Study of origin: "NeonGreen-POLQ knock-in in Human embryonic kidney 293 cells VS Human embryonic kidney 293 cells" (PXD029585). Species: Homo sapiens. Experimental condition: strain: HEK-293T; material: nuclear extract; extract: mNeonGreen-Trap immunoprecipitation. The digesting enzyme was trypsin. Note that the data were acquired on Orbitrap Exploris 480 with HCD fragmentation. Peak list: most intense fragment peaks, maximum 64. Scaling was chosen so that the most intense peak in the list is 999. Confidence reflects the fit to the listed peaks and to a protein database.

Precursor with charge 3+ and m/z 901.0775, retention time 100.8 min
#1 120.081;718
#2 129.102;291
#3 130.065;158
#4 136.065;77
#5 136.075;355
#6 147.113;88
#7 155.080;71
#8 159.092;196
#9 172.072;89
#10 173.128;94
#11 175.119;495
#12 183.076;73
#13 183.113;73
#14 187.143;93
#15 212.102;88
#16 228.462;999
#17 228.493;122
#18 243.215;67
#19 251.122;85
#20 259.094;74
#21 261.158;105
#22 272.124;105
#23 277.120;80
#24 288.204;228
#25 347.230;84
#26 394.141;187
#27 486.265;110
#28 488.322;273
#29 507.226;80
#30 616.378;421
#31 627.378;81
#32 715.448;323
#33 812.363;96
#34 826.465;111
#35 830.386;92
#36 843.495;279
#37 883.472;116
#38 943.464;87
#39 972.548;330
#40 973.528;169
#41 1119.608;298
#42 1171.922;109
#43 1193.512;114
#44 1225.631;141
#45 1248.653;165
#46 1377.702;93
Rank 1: MFDLNGDGEVDMEEFEQVQSIIR [very high]
Mods: none
Share of listed intensity explained: 50%
Bond coverage: 12 of 22
Species: Homo sapiens
Order not fixed by the main ion series: M1-D3, N5-M12, S20-I21
Fragment ions: 120.081 (immonium F) | 175.119 (y1) | 616.378 (y5) | 972.548 (y8) | 715.448 (y6) | 1119.608 (y9) | 843.495 (y7) | 488.322 (y4) | 288.204 (y2) | 394.141 (b3) | 1248.653 (y10) | 826.465 (y7-NH3) | 1377.702 (y11) | 172.072 (int NG) | 251.122 (a2) | 277.120 (int EF) | 507.226 (b4) | 259.094 (int EE)